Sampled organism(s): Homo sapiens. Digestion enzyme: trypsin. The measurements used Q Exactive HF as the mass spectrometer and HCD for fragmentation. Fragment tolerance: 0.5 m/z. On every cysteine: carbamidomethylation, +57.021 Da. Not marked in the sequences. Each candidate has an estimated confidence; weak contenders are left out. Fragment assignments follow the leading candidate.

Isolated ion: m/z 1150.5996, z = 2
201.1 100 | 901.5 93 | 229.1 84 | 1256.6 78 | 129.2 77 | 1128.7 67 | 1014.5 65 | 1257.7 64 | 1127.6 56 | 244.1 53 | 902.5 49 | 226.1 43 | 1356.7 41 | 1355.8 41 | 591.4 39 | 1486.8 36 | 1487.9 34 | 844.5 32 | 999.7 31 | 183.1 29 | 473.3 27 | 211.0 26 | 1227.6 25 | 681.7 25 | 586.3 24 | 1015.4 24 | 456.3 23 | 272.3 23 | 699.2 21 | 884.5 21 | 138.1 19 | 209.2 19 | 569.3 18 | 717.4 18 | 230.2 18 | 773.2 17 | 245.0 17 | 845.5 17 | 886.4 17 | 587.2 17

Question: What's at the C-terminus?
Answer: That is lysine (K).

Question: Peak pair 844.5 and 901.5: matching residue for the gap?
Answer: Measured gap 57.0 versus residue mass 57.0: a match to glycine (G).

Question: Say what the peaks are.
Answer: 201.1 a2, 901.5 y8, 229.1 b2, 1256.6 y11, 1014.5 y9, 1257.7 y11 isotope, 1127.6 y10, 902.5 y8 isotope, 1356.7 y12 isotope, 1355.8 y12, 591.4 y5, 1486.8 y13, 1487.9 y13 isotope, 844.5 y7, 211.0 b2-H2O, 1015.4 y9 isotope, 699.2 b6, 884.5 y8-NH3, 845.5 y7 isotope

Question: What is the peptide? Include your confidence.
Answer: EVLDKNDMVELLGPRPFAEK - almost certain